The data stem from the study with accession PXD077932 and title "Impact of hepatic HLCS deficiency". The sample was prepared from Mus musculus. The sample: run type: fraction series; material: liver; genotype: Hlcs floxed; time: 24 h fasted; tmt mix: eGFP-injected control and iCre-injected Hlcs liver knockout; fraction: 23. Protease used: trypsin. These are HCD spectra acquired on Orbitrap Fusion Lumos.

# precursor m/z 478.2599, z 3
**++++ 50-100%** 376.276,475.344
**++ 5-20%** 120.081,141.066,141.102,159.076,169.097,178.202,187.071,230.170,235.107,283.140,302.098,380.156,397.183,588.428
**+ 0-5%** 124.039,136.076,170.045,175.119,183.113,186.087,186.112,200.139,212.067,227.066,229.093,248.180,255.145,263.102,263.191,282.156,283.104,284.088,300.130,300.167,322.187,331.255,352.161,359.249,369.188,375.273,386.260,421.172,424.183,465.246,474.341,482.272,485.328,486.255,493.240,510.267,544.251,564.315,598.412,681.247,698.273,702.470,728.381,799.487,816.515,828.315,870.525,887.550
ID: GEDFPANNIVK[TMT6plex]
Match probability: 99%
Modifications: a TMT 6/10/11-plex tag on K11
Error: +1.2 ppm
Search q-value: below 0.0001
Protein: Translocon-associated protein subunit alpha (Ssr1, Q9CY50)
Residues: 92-102
Fragment ions: 120.081 immonium F | 141.102 int PA-28 | 159.076 a2 | 169.097 int PA | 186.087 int AN | 187.071 b2 | 229.093 int NN | 230.170 intact tag | 235.107 int DF-28 | 263.102 int DF | 283.140 int PAN | 284.088 b3-18 | 300.130 int ANN | 302.098 b3 | 359.249 y1-17 | 376.276 y1 | 397.183 int PANN | 475.344 y2 | 510.267 int PANNI | 588.428 y3 | 702.470 y4 | 799.487 y5-17 | 816.515 y5 | 828.315 b8-17 | 870.525 y6-17 | 887.550 y6